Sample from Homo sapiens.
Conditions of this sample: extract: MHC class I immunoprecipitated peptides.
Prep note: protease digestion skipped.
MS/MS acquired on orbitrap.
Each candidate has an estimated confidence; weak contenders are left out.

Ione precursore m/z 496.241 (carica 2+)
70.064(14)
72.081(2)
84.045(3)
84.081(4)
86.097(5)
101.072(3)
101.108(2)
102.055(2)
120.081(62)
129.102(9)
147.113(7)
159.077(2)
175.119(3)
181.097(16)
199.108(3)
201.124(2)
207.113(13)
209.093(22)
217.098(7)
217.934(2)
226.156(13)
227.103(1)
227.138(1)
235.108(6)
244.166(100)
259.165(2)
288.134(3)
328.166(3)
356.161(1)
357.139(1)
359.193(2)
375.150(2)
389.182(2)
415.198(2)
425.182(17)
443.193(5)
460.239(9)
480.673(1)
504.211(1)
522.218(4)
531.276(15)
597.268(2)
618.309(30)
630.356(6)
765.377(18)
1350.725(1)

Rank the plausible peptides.
EPFSATDPK
Posterior probability: 0.99
Competing matches: none in contention

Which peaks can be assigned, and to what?
244.17 [y2], 120.08 [immonium F], 618.31 [y6], 209.09 [b2-18], 765.38 [y7], 531.28 [y5], 70.06 [immonium P], 207.11 [FS-28 internal], 226.16 [y2-18], 129.10 [y1-18], 460.24 [y4], 147.11 [y1], 217.10 [FS-18 internal], 235.11 [FS internal], 443.19 [b4-18], 84.08 [immonium K-17], 84.05 [immonium E-18], 199.11 [a2], 101.11 [immonium K], 359.19 [y3], 375.15 [SATD internal], 159.08 [SA internal], 102.06 [a1], 356.16 [b3-18], 227.10 [b2], 227.14 [y2-17]

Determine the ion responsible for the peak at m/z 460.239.
m/z 460.239 is identified as y4, representing the last 4 residues (TDPK), charge 1+.

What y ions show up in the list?
y1, y2, y3, y4, y5, y6 and y7.

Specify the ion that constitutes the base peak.
m/z 244.166 is y2: the last 2 residues (PK), charge 1+.